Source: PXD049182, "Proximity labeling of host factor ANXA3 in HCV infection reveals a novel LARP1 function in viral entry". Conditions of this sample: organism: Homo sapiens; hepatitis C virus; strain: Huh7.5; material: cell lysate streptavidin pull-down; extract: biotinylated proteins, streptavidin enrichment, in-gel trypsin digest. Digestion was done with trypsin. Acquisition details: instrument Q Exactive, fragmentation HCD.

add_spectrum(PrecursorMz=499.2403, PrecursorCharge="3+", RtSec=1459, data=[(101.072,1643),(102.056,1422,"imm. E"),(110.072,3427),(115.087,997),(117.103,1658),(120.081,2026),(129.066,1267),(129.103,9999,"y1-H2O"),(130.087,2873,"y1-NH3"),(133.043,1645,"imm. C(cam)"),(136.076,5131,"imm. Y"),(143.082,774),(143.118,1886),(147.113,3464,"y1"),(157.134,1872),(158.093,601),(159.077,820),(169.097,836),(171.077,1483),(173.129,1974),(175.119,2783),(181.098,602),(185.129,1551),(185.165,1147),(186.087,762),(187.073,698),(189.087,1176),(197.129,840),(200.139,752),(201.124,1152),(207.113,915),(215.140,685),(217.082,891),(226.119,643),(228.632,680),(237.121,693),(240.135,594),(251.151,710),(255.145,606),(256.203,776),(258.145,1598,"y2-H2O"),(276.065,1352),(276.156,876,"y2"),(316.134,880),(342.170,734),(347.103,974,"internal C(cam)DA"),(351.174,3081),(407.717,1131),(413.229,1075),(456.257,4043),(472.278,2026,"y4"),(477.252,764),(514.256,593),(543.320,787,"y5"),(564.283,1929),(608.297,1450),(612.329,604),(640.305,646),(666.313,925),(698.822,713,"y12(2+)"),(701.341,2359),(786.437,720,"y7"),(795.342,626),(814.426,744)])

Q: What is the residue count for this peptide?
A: Residue count: 13.

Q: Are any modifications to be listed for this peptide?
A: Yes, list carbamidomethylation on C2.

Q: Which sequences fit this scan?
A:
- VC(cam)DATYDKAPVEK | 0.90

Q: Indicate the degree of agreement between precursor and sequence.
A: The calculated m/z equals 499.2414; accordingly, the error equals -2.3 ppm.